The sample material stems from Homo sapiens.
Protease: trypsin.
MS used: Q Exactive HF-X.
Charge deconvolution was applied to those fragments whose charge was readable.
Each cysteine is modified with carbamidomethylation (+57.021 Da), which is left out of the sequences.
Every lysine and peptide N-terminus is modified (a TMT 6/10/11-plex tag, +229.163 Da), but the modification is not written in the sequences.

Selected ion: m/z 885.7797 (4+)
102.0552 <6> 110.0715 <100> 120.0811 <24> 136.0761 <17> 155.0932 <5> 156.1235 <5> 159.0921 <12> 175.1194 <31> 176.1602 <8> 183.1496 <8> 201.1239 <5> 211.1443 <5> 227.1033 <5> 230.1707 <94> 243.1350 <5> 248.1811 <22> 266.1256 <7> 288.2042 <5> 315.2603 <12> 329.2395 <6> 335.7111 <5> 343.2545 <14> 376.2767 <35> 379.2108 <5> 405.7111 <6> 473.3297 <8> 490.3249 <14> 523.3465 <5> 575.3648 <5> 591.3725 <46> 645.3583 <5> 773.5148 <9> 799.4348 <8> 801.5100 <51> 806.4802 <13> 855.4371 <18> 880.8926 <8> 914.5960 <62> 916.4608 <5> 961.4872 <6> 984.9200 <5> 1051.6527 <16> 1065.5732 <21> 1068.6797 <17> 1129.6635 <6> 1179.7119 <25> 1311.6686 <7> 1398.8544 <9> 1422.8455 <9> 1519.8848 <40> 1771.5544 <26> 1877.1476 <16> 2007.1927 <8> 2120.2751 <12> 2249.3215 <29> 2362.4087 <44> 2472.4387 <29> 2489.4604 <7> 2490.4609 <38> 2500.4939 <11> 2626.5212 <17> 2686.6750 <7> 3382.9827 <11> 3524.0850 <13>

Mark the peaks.
y1+ = 175.12, y7+ = 855.44, y9+ = 1065.57, y10+ = 1422.85, y11+ = 1519.88, y12+ = 1877.15, y17+ = 2489.46, y18+ = 2626.52, b1+ = 343.25, b2+ = 490.32, b3+ = 591.37, b5+ = 801.51, b6+ = 914.60, b7+ = 1051.65, b8+ = 1179.71, y17-NH3+ = 2472.44, a1+ = 315.26, a5+ = 773.51, int(PL-CO) = 183.15, int(PL) = 211.14, int(IE) = 243.14, int(HQ) = 266.13, int(LHQ) = 379.21, Imm-E = 102.06, Imm-H = 110.07, Imm-F = 120.08, Imm-Y = 136.08, tag ion = 230.17

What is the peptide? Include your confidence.
IFTPLLHQIELEKPKPIPYIYGSR (99%)